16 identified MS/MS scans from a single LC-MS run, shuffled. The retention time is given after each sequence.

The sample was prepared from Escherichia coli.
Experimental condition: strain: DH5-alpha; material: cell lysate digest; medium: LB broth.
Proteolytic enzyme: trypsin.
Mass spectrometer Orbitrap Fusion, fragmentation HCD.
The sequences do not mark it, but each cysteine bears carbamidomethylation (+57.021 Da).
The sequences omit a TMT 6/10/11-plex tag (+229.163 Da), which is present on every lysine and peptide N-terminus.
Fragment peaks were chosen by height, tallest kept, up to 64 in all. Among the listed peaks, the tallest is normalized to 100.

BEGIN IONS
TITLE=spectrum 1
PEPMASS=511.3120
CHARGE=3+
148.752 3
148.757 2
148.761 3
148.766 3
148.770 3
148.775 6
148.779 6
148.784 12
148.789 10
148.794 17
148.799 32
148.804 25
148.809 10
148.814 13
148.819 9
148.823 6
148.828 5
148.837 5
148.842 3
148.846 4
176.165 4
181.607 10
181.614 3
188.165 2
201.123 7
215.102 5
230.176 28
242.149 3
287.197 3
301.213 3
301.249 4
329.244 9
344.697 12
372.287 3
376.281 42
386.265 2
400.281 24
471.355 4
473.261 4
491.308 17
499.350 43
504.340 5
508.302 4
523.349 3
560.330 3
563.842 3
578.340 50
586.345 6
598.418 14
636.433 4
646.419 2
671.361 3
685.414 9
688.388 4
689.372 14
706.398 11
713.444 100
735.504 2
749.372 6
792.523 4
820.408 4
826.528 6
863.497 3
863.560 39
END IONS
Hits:
1. VAVVDIQSDK | 99%
Peak assignments:
301.249	a1
329.244	b1
344.697	y4-H2O++
372.287	a2
376.281	y1
400.281	b2
471.355	a3
491.308	y2
499.350	b3
560.330	y3-H2O
578.340	y3
598.418	b4
688.388	y4-H2O
689.372	y4-NH3
706.398	y4
713.444	b5
826.528	b6
Eluted at 22.6 min

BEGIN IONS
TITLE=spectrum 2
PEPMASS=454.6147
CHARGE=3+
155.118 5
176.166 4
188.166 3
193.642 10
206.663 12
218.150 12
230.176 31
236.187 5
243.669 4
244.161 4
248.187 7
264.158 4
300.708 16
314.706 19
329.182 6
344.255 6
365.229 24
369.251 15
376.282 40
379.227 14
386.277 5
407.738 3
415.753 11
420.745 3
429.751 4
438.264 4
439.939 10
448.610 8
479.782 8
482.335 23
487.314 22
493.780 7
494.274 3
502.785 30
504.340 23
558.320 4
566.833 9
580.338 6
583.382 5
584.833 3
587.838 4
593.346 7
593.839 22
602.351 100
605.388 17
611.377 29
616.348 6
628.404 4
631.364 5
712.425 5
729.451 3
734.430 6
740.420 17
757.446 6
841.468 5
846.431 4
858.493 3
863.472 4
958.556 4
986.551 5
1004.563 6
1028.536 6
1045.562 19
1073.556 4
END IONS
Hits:
1. RIEETQK | 99%
Peak assignments:
193.642	b1++
244.161	y2-NH3++
314.706	b3++
376.282	y1
379.227	b4++
386.277	b1
420.745	b5-H2O++
429.751	b5++
448.610	p-H2O+++
479.782	y6-H2O++
482.335	b2-NH3
487.314	y2-NH3
493.780	b6++
504.340	y2
605.388	y3
611.377	b3-NH3
628.404	b3
729.451	a4
734.430	y4
740.420	b4-NH3
757.446	b4
841.468	b5-NH3
858.493	b5
863.472	y5
958.556	y6-H2O
986.551	b6
Eluted at 4.6 min

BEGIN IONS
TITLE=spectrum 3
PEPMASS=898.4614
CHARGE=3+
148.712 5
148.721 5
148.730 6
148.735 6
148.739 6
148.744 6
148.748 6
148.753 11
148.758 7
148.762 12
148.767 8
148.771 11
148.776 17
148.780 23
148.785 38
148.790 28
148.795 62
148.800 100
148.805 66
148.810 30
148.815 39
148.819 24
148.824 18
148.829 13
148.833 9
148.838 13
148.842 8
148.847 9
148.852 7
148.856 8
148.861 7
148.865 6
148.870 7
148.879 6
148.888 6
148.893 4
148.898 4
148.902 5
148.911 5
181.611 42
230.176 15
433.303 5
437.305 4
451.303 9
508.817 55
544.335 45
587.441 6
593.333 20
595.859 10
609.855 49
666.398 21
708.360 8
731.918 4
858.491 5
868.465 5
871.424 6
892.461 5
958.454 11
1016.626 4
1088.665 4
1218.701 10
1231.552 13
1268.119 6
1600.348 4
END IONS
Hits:
1. KQSVDAMLMTGDSYDCGK | 99%
Peak assignments:
433.303	y2
451.303	b4++
508.817	b5++
544.335	b6++
587.441	b1
593.333	y3
609.855	b7++
666.398	b8++
708.360	y4
731.918	b9++
868.465	b12++
871.424	y5
892.461	p-H2O+++
958.454	y6
1016.626	b5
1218.701	b7
1231.552	y9
Eluted at 34.2 min

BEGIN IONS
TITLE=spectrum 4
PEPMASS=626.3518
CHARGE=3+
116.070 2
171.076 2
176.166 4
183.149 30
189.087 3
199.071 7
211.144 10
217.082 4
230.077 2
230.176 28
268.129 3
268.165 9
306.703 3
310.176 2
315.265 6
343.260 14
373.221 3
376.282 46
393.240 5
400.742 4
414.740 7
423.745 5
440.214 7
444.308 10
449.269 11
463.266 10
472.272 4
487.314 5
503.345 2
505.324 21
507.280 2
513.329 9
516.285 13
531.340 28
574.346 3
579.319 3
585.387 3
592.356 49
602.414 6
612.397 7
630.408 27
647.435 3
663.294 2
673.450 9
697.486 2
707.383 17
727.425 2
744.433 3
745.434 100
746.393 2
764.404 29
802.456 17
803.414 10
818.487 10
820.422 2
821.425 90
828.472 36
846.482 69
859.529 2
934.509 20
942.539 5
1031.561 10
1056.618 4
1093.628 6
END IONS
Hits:
1. ITSVDTPLGGDSEK | 99%
Peak assignments:
171.076	int(TS-H2O)
183.149	int(PL-CO)
189.087	int(TS)
199.071	int(DT-H2O)
211.144	int(PL)
217.082	int(DT)
230.077	int(GGD)
268.165	int(PLG)
315.265	a1
343.260	b1
376.282	y1
440.214	int(PLGGD)
444.308	b2
487.314	y2-H2O
503.345	a3
505.324	y2
507.280	y8-H2O++
513.329	b3-H2O
516.285	y8++
531.340	b3
574.346	y3-H2O
592.356	y3
602.414	a4
612.397	b4-H2O
630.408	b4
707.383	y4
727.425	b5-H2O
745.434	b5
746.393	y5-H2O
764.404	y5
803.414	y6-H2O
818.487	a6
821.425	y6
828.472	b6-H2O
846.482	b6
934.509	y7
1031.561	y8
1056.618	b8
Eluted at 26.4 min

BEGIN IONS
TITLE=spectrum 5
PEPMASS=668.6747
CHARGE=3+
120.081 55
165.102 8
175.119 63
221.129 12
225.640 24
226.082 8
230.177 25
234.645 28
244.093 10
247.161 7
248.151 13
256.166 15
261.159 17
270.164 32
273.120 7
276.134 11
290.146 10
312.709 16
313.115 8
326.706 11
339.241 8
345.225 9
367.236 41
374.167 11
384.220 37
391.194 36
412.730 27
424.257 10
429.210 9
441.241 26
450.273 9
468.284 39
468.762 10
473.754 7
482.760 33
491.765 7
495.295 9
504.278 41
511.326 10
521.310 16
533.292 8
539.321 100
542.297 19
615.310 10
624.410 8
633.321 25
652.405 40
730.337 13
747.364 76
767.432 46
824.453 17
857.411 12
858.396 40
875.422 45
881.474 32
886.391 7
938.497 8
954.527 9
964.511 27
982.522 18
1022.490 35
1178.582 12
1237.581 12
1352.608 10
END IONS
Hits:
1. HTAIDGGTFQNEITDR | 99%
Peak assignments:
120.081	F immonium
175.119	y1
225.640	b2-H2O++
226.082	int(NE-H2O)
234.645	b2++
244.093	int(NE)
261.159	b3-H2O++
270.164	b3++
273.120	y2-NH3
276.134	int(FQ)
290.146	y2
326.706	b4++
339.241	a1
367.236	b1
374.167	y3-NH3
384.220	b5++
391.194	y3
412.730	b6++
429.210	y7-H2O++
441.241	b7++
450.273	b2-H2O
468.284	b2
482.760	b8-H2O++
491.765	b8++
504.278	y4
511.326	a3
521.310	b3-H2O
539.321	b3
615.310	y5-H2O
624.410	a4
633.321	y5
652.405	b4
730.337	y6-NH3
747.364	y6
767.432	b5
824.453	b6
857.411	y7-H2O
858.396	y7-NH3
875.422	y7
881.474	b7
954.527	a8
964.511	b8-H2O
982.522	b8
1022.490	y8
1237.581	y11
1352.608	y12
Eluted at 10.2 min

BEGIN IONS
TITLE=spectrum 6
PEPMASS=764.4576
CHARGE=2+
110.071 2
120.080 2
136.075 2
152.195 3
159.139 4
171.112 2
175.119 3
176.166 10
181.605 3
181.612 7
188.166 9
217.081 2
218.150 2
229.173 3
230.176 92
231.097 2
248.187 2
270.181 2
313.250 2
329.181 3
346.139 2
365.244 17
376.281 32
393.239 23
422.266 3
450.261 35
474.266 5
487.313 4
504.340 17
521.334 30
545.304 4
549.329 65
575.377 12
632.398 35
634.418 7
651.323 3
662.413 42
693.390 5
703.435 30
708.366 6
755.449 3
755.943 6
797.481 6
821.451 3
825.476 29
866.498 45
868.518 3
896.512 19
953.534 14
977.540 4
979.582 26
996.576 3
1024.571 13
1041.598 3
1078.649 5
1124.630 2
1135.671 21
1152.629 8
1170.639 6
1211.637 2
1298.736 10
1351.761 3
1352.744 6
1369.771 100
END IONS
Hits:
1. YGVIYAGAQK | 99%
Peak assignments:
136.075	Y immonium
270.181	int(GVI)
365.244	a1
376.281	y1
393.239	b1
422.266	a2
450.261	b2
487.313	y2-NH3
504.340	y2
521.334	a3
549.329	b3
575.377	y3
632.398	y4
634.418	a4
662.413	b4
703.435	y5
755.449	p-H2O++
755.943	p-NH3++
797.481	a5
825.476	b5
866.498	y6
868.518	a6
896.512	b6
953.534	b7
979.582	y7
996.576	a8
1024.571	b8
1078.649	y8
1124.630	a9
1135.671	y9
1152.629	b9
Eluted at 16.8 min

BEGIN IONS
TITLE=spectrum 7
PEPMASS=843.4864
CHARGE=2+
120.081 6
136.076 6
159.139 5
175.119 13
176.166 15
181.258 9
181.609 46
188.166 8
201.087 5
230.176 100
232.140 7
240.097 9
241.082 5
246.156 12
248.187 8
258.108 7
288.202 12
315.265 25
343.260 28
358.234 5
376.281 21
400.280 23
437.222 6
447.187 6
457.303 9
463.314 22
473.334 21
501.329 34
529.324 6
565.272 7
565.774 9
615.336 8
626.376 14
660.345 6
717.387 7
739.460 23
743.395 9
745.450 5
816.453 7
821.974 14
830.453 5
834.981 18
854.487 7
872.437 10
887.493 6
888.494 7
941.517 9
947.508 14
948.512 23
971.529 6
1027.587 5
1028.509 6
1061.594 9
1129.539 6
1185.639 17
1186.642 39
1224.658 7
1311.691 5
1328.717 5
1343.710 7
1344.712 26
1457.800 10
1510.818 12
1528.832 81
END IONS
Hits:
1. IGTPFSDLYSK | 99%
Peak assignments:
120.081	F immonium
136.076	Y immonium
315.265	a1
343.260	b1
376.281	y1
400.280	b2
447.187	int(PFSD)
463.314	y2
473.334	a3
501.329	b3
626.376	y3
739.460	y4
745.450	b5
834.981	p-NH3++
854.487	y5
941.517	y6
947.508	b7
1185.639	y8
1343.710	y10
Eluted at 80.6 min

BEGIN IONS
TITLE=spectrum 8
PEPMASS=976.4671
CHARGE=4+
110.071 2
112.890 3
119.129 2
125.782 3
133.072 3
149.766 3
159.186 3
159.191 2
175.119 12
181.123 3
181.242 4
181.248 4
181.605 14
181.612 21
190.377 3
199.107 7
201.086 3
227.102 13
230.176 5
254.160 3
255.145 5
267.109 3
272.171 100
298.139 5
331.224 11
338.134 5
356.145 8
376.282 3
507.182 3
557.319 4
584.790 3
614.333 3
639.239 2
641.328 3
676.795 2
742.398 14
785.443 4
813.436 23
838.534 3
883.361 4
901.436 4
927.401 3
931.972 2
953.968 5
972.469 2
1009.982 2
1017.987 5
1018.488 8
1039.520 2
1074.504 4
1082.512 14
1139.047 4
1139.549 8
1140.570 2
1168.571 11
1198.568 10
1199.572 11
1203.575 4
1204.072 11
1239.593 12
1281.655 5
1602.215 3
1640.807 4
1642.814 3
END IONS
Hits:
1. TPEGQAPEEIIMDQHEEIEAVEPEASAEQVDPR | 99%
Peak assignments:
110.071	H immonium
175.119	y1
199.107	int(PE-CO)
201.086	int(EA)
227.102	int(PE)
254.160	y2-H2O
255.145	y2-NH3
267.109	int(HE)
272.171	y2
298.139	int(APE)
331.224	b1
338.134	int(PEE-H2O)
356.145	int(PEE)
557.319	b3
614.333	b4
742.398	b5
813.436	b6
901.436	y8
972.469	y9
1017.987	b16++
1018.488	b16++ isotope
1039.520	b8
1082.512	b17++
1139.047	b18++
1139.549	b18++ isotope
1140.570	a9
1168.571	b9
1198.568	y11
1199.572	y11 isotope
1203.575	b19++
1281.655	b10
1640.807	b13
Eluted at 73.4 min

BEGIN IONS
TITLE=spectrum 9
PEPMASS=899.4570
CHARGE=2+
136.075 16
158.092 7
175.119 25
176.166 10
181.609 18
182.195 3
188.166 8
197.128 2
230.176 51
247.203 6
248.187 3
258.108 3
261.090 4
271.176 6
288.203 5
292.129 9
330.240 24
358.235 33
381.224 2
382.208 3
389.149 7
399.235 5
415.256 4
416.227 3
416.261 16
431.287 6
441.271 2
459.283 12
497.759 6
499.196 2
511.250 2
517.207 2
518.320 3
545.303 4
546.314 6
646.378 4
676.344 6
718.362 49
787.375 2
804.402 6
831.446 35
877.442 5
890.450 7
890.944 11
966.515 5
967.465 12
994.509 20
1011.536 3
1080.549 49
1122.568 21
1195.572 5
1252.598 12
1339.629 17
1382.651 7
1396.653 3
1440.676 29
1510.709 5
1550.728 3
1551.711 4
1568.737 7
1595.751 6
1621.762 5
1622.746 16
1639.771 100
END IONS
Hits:
1. QTSGDLYQMEQIR | 99%
Peak assignments:
136.075	Y immonium
158.092	y1-NH3
175.119	y1
258.108	int(EQ)
261.090	int(ME)
271.176	y2-NH3
288.203	y2
292.129	int(YQ)
389.149	int(QME)
399.235	y3-NH3
416.261	y3
517.207	int(QMEQ)
545.303	y4
676.344	y5
718.362	b5
787.375	y6-NH3
804.402	y6
831.446	b6
890.450	p-H2O++
890.944	p-NH3++
966.515	a7
967.465	y7
994.509	b7
1080.549	y8
1122.568	b8
1195.572	y9
1252.598	y10
1339.629	y11
1382.651	b10
1440.676	y12
1510.709	b11
Eluted at 15.1 min

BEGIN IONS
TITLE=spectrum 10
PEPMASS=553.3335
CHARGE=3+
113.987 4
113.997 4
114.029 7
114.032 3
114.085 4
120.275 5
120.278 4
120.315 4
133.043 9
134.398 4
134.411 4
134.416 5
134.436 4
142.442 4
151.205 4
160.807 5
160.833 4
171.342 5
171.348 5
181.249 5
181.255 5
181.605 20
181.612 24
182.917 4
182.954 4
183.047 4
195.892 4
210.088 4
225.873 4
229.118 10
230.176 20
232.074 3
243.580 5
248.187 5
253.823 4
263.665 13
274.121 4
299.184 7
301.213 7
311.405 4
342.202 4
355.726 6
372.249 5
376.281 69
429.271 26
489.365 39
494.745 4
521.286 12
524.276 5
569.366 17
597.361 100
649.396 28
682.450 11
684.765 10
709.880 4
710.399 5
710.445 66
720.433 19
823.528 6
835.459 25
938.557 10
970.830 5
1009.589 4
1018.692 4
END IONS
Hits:
1. AAGPALLDACLK | 99%
Peak assignments:
133.043	C(cam) immonium
301.213	b1
372.249	b2
376.281	y1
429.271	b3
489.365	y2
569.366	a5
597.361	b5
649.396	y3
682.450	a6
710.445	b6
720.433	y4
823.528	b7
835.459	y5
938.557	b8
1009.589	b9
Eluted at 56.4 min

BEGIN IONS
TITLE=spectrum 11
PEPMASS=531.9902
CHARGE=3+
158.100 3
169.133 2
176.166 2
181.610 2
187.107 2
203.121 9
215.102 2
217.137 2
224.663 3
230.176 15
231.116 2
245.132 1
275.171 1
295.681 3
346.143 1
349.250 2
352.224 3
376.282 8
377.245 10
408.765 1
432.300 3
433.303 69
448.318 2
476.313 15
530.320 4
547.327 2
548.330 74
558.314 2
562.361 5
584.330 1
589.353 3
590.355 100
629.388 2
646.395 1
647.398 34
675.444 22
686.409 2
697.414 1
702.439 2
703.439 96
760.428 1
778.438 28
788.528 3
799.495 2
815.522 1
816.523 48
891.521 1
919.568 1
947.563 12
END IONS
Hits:
1. FVNILMVDGK | 99%
Peak assignments:
187.107	int(VD-CO)
203.121	int(MV-CO)
215.102	int(VD)
217.137	int(LM-CO)
231.116	int(MV)
245.132	int(LM)
349.250	a1
376.282	y1
377.245	b1
433.303	y2
448.318	a2
476.313	b2
530.320	y3-H2O
548.330	y3
562.361	a3
590.355	b3
629.388	y4-H2O
647.398	y4
675.444	a4
686.409	b4-NH3
703.439	b4
760.428	y5-H2O
778.438	y5
788.528	a5
799.495	b5-NH3
816.523	b5
891.521	y6
919.568	a6
947.563	b6
Eluted at 87.1 min

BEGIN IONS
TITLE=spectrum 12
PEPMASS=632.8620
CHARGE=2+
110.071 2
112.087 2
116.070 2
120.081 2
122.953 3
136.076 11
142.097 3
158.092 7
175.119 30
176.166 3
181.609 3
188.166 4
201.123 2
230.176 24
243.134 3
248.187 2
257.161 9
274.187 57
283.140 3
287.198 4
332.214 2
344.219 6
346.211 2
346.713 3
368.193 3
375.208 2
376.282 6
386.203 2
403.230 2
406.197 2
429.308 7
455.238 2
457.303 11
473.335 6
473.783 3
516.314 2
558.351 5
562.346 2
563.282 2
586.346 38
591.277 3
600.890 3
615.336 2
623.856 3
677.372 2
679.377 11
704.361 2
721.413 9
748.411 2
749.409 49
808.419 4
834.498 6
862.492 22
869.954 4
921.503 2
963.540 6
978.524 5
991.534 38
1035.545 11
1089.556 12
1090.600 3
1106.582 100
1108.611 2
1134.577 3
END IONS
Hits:
1. GGIEYIEVR | 99%
Peak assignments:
112.087	R-NH3 immonium
136.076	Y immonium
158.092	y1-NH3
175.119	y1
243.134	int(IE)
257.161	y2-NH3
274.187	y2
386.203	y3-NH3
403.230	y3
406.197	int(IEY)
516.314	y4
623.856	p-H2O++
679.377	y5
749.409	b5
808.419	y6
862.492	b6
921.503	y7
963.540	a7
978.524	y8
991.534	b7
1090.600	b8
Eluted at 17.0 min

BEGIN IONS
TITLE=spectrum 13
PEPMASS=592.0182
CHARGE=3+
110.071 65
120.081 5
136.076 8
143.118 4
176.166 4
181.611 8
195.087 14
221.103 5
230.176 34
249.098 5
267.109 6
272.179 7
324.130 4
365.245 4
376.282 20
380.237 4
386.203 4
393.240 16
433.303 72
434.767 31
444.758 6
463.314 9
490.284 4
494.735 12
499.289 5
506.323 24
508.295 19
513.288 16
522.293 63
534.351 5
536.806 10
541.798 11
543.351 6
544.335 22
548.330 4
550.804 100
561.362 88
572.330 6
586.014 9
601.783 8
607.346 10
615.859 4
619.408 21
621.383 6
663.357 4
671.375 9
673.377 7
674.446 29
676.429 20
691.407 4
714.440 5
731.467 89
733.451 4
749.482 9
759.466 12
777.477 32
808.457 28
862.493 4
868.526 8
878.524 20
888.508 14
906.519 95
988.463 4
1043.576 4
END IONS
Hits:
1. YLLGTEHGIQGK | 99%
Peak assignments:
110.071	H immonium
136.076	Y immonium
195.087	int(HG)
249.098	int(EH-H2O)
267.109	int(EH)
324.130	int(EHG)
365.245	a1
376.282	y1
393.240	b1
433.303	y2
434.767	y6++
490.284	y7-H2O++
499.289	y7++
506.323	b2
513.288	b7-H2O++
522.293	b7++
541.798	b8-H2O++
543.351	y3-H2O
544.335	y3-NH3
550.804	b8++
561.362	y3
586.014	p-H2O+++
607.346	b9++
619.408	b3
671.375	b10++
674.446	y4
676.429	b4
691.407	y11++
714.440	y5-NH3
731.467	y5
749.482	a5
759.466	b5-H2O
777.477	b5
868.526	y6
878.524	a6
888.508	b6-H2O
906.519	b6
1043.576	b7
Eluted at 16.4 min

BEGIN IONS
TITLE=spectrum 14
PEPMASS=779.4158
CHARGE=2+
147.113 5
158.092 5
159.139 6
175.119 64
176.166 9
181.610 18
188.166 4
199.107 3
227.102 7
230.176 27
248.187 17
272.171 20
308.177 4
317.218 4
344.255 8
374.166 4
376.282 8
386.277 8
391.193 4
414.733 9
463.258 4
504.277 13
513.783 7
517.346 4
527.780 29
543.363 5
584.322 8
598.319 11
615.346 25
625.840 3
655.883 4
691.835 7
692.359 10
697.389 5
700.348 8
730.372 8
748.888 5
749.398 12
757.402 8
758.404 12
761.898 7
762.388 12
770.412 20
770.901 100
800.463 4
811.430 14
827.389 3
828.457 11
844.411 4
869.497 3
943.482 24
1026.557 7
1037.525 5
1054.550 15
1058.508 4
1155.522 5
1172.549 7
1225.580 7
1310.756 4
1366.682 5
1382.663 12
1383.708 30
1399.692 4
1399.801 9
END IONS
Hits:
1. RNDVNPEITDR | 99%
Peak assignments:
158.092	y1-NH3
175.119	y1
199.107	int(PE-CO)
227.102	int(PE)
374.166	y3-NH3
386.277	b1
391.193	y3
414.733	b5++
463.258	b6++
504.277	y4
527.780	b7++
584.322	b8++
598.319	b3-NH3
615.346	b3
625.840	b9-H2O++
692.359	b10++
697.389	b4-NH3
730.372	y6
770.412	p-H2O++
770.901	p-NH3++
800.463	a5
811.430	b5-NH3
827.389	y7-NH3
828.457	b5
844.411	y7
943.482	y8
1026.557	a7
1037.525	b7-NH3
1054.550	b7
1058.508	y9
1155.522	y10-NH3
1172.549	y10
1366.682	b10-NH3
1383.708	b10
Eluted at 4.8 min

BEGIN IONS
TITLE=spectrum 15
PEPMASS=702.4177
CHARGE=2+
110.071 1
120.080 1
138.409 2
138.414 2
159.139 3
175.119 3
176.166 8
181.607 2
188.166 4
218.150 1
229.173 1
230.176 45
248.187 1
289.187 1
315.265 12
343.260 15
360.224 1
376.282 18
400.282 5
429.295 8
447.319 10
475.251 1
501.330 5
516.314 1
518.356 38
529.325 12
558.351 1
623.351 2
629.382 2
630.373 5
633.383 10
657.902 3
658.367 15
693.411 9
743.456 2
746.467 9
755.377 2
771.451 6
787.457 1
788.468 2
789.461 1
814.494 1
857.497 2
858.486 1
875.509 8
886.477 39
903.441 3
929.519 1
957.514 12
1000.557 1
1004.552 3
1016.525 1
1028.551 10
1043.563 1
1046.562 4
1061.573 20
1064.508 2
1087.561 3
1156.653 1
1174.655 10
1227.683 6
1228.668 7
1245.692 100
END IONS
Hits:
1. LGEELDAAK | 99%
Peak assignments:
315.265	a1
343.260	b1
376.282	y1
400.282	b2
447.319	y2
501.330	a3
518.356	y3
529.325	b3
630.373	a4
633.383	y4
658.367	b4
693.411	p-H2O++
743.456	a5
746.467	y5
771.451	b5
857.497	y6-H2O
858.486	y6-NH3
875.509	y6
886.477	b6
929.519	a7
957.514	b7
1000.557	a8
1004.552	y7
1028.551	b8
1043.563	y8-H2O
1061.573	y8
Eluted at 17.9 min

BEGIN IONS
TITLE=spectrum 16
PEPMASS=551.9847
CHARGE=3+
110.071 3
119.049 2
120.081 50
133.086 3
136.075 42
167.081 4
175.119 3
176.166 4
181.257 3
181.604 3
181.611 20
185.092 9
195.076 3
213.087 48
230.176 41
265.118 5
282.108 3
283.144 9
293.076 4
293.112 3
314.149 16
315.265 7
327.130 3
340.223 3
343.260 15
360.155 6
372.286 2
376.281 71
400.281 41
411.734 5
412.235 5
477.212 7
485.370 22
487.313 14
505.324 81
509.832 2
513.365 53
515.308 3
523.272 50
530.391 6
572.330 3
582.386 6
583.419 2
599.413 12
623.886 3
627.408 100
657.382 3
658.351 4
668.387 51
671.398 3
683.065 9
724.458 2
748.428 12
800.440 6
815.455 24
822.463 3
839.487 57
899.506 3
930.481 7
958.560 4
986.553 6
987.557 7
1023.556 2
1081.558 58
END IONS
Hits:
1. LGINPDFYEK | 99%
Peak assignments:
120.081	F immonium
136.075	Y immonium
185.092	int(PD-CO)
213.087	int(PD)
315.265	a1
327.130	int(NPD)
343.260	b1
372.286	a2
376.281	y1
400.281	b2
485.370	a3
487.313	y2-H2O
505.324	y2
513.365	b3
599.413	a4
627.408	b4
668.387	y3
724.458	b5
815.455	y4
822.463	b6-NH3
839.487	b6
930.481	y5
958.560	a7
986.553	b7
987.557	b7 isotope
Eluted at 64.5 min